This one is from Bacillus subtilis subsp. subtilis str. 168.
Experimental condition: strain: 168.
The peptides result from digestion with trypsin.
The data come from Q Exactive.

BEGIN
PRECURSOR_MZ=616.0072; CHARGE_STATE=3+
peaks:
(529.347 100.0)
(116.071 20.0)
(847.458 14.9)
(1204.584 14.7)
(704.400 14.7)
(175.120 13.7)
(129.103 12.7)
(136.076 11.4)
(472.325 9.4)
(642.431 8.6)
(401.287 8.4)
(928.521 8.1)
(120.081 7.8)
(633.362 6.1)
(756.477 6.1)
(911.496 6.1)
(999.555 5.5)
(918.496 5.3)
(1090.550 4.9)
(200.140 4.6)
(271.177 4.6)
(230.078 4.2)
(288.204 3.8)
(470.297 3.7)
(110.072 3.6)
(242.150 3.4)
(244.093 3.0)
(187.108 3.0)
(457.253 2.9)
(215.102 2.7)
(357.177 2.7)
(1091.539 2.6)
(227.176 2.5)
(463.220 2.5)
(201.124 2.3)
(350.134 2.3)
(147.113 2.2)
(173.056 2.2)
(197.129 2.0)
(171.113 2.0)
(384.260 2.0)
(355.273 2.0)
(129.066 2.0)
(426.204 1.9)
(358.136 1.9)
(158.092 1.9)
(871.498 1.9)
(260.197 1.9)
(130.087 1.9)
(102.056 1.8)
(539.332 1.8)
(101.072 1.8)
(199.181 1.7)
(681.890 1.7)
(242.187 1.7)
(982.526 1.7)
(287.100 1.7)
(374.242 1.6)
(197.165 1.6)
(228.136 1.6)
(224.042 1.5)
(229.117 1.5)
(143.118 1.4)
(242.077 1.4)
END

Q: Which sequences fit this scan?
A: KLLDYAE(me)AGDNIGALLR
Posterior probability: 90%

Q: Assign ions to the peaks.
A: 101.072 [internal AG-CO], 129.066 [internal AG], 136.076 [imm Y], 143.118 [internal IG-CO], 158.092 [y1-NH3], 171.113 [internal IG], 173.056 [internal GD], 175.120 [y1], 187.108 [internal AE(me)-CO], 199.181 [internal LL-CO], 200.140 [internal NI-CO], 201.124 [internal LD-CO], 215.102 [internal AE(me)], 227.176 [internal LL], 228.136 [internal NI], 229.117 [internal LD], 230.078 [internal DN], 242.150 [internal IGA], 242.187 [b2], 244.093 [internal AGD], 271.177 [y2-NH3], 287.100 [internal GDN], 288.204 [y2], 350.134 [internal DYA], 355.273 [b3], 358.136 [internal AGDN], 384.260 [y3-NH3], 401.287 [y3], 463.220 [internal LDYA], 470.297 [b4], 472.325 [y4], 529.347 [y5], 633.362 [b5], 642.431 [y6], 704.400 [b6], 756.477 [y7], 847.458 [b7], 871.498 [y8], 911.496 [y9-NH3], 918.496 [b8], 928.521 [y9], 982.526 [y10-NH3], 999.555 [y10], 1090.550 [b10], 1204.584 [b11]

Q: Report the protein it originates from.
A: Elongation factor Tu (tuf, P33166), residues 266 to 282.